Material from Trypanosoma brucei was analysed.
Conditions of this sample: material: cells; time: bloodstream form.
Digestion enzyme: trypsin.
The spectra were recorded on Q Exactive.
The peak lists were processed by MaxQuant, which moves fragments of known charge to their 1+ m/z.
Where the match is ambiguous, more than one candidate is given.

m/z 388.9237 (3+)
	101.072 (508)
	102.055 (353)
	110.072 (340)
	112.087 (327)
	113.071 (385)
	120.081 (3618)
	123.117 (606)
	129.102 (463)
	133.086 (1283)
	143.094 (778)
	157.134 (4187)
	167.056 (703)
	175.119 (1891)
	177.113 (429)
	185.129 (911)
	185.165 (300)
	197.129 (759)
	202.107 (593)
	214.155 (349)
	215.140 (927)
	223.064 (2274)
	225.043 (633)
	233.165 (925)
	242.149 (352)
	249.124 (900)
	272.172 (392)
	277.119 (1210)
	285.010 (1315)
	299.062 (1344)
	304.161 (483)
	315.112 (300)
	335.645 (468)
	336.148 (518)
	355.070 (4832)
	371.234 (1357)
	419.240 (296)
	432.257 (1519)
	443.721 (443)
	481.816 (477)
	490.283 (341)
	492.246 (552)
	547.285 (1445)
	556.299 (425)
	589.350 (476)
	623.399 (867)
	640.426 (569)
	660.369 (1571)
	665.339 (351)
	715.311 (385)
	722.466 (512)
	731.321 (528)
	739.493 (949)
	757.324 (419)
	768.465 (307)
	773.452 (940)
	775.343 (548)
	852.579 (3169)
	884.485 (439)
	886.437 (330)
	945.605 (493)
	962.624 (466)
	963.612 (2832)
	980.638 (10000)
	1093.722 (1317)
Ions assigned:
ion	m/z
y1	175.119
y5	640.426
y6	739.493
y7	852.579
y8	980.638
y9	1093.722
b2	185.129
y5-NH3	623.399
y6-NH3	722.466
y8-NH3	963.612
a2	157.134
int PV	197.129
int LQ-CO	214.155
int LQ	242.149
imm. Q	101.072
imm. R-NH3	112.087
Possible identities:
1) ALQLVLRPVR - near certain
Monoisotopic mass: 1163.7503 Da
Share of listed intensity explained: 42%
Protein's organism: Trypanosoma brucei
Observed mass: 1163.749 Da
Order taken from the database: L6-V9